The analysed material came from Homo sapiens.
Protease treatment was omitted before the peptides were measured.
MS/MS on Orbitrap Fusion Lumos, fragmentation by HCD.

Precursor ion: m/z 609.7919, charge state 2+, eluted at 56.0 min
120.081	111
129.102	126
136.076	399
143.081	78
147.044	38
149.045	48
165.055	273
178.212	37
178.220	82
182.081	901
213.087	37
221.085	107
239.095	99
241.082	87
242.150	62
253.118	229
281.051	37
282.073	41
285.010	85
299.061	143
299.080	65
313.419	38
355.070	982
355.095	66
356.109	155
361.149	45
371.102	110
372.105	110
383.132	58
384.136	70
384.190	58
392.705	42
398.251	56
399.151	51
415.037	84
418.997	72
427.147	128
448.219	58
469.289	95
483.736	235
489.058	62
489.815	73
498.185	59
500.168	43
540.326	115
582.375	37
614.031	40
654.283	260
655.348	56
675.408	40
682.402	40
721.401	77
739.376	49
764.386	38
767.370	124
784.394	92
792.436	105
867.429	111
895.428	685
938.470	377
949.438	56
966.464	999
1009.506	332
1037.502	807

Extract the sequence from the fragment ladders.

At charge 2+, a precursor m/z of 609.7919 gives a neutral mass of 1217.569 Da.

Series: y; read from: C-terminus; start: water plus a proton (19.018):
y1 182.081: +163.063 = Y
y2 253.118: +71.037 = A
y(n) 721.401: +468.283 = a gap, not read here
y(n) 792.436: +71.035 = A
Subtract the last y ion from the whole peptide (MH+): 426.14 = a gap, not read here

Reading from the N-terminal end, the b series starts at a proton (1.007):
b2 241.082: +240.075 = a gap consistent with C + H
b3 356.109: +115.027 = D
b4 427.147: +71.038 = A
b5 498.185: +71.038 = A
b6 654.283: +156.098 = R
b7 767.370: +113.087 = L/I
b8 895.428: +128.058 = Q
b9 966.464: +71.036 = A
b10 1037.502: +71.038 = A
What remains between the final b ion and the whole peptide (MH+, less water)? 163.06 = Y

Combined: <240.075>DAARLQAAY. These steps give only the mass of each gap. Mass does not tell L from I, so L stands for either.

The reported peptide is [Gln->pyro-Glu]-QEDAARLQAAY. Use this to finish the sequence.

240.075: [Gln->pyro-Glu]-QE, 240.075 by calculation
The peptide's calculated mass is 1217.568 Da.

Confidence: 99%
Peak identities: 136.08 = immonium Y, 143.08 = internal AA, 182.08 = y1, 213.09 = a2, 241.08 = b2, 242.15 = internal LQ, 253.12 = y2, 356.11 = b3, 384.19 = b7^2+, 398.25 = internal RLQ, 399.15 = a4, 427.15 = b4, 448.22 = b8^2+, 469.29 = internal ARLQ, 483.74 = b9^2+, 498.19 = b5, 654.28 = b6, 721.40 = y6, 739.38 = a7, 767.37 = b7, 792.44 = y7, 867.43 = a8, 895.43 = b8, 938.47 = a9, 949.44 = b9-17, 966.46 = b9, 1009.51 = a10, 1037.50 = b10